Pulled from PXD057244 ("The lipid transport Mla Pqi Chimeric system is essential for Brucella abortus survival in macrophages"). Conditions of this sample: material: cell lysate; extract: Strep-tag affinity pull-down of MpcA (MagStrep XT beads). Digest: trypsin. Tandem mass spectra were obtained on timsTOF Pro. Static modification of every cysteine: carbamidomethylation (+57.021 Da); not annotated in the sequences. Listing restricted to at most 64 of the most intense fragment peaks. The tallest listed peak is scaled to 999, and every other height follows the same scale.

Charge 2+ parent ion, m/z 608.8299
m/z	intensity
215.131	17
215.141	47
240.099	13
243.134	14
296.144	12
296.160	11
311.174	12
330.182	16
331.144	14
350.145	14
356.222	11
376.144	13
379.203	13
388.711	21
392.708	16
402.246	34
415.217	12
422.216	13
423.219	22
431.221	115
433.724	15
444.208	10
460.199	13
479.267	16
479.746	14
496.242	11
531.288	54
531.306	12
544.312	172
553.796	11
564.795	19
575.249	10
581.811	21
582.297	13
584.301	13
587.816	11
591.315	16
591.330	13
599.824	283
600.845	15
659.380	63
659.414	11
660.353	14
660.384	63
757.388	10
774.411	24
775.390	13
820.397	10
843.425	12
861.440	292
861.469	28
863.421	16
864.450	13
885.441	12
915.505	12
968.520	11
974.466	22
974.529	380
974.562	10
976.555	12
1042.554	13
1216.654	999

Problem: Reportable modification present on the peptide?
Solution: None to report.

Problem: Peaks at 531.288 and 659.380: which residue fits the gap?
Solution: The gap is 128.092, which matches lysine (K), residue mass 128.095.

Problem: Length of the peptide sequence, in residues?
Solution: It has 10 residues.

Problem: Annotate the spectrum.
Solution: y3 +NIR = 402.246, y4 +E = 531.288, y5 +K = 659.380, y6 +D = 774.411, y7 +S = 861.440, y7++ = 431.221, y8 +L = 974.529, y9++ +I = 544.312, b2 +EI = 243.134, b3 +L = 356.222, b9 = 1042.554, y6-NH3 = 757.388, y7-H2O = 843.425, y7-H2O++ = 422.216, a2 = 215.141, p-H2O++ = 599.824, p = 1216.654

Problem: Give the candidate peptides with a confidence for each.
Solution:
1) EILSDKENIR (prob. 99%)

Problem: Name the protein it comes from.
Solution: OmpA family protein (BruAb1_1699, Q57BG6), residues 205 to 214.

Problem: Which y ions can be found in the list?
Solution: y3, y4, y5, y6, y7, y8 and y9.

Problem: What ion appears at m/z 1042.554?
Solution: The signal at m/z 1042.554 is annotated b9: the first 9 residues (EILSDKENI), charge 1+.

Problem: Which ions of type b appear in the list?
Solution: b2, b3 and b9.